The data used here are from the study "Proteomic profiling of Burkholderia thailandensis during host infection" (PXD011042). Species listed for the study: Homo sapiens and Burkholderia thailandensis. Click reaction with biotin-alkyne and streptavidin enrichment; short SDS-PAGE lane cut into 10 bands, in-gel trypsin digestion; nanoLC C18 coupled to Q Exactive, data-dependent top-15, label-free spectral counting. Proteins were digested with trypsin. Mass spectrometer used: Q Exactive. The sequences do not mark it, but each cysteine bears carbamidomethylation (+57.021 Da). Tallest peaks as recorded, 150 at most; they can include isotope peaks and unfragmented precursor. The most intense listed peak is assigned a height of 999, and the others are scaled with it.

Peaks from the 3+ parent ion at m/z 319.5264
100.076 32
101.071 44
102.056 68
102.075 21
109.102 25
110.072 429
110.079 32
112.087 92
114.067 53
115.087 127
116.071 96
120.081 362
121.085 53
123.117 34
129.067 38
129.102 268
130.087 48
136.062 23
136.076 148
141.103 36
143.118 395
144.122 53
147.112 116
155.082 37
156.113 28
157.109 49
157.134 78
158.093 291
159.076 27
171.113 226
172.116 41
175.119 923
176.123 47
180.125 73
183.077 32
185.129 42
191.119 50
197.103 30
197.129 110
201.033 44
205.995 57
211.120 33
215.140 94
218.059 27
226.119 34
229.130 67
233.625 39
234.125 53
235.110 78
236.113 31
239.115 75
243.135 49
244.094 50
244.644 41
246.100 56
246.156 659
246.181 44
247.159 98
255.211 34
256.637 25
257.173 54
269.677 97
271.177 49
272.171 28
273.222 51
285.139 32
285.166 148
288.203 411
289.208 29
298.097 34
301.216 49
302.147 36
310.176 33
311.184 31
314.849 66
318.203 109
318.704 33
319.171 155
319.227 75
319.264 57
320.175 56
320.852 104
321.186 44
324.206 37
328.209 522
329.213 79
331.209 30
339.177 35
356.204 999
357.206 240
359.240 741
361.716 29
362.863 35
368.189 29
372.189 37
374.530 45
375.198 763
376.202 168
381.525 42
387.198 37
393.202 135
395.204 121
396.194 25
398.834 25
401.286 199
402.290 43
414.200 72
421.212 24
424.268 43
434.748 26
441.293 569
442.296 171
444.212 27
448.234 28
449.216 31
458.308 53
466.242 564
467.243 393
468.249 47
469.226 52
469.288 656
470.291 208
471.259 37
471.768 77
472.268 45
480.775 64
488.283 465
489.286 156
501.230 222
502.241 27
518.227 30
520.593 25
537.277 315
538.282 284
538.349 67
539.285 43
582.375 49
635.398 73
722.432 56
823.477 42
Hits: {"RGAAIIEAR": "99%"}
Modified residues: none
Molecular formula: C40H73N15O12
Bonds covered: 6 of 8
Protein match: Malate dehydrogenase 1 (mdh1, Q2T7J2)
Residues: 227-235
Taxon: Burkholderia thailandensis
Observed mass: 955.557 Da
Order not fixed by the main ion series: R1-A3
Ions assigned:
175.119 → y1
246.156 → y2
375.198 → y3
488.283 → y4
244.644 → y4++
285.166 → b3
356.204 → b4
469.288 → b5
582.375 → b6
157.109 → y1-H2O
158.093 → y1-NH3
229.130 → y2-NH3
471.259 → y4-NH3
197.103 → b2-NH3
339.177 → b4-NH3
257.173 → a3
328.209 → a4
441.293 → a5
102.056 → E immonium
112.087 → R-NH3 immonium
176.123 → y1 iso1
247.159 → y2 iso1
329.213 → a4 iso1
357.206 → b4 iso1
376.202 → y3 iso1
442.296 → a5 iso1
470.291 → b5 iso1
489.286 → y4 iso1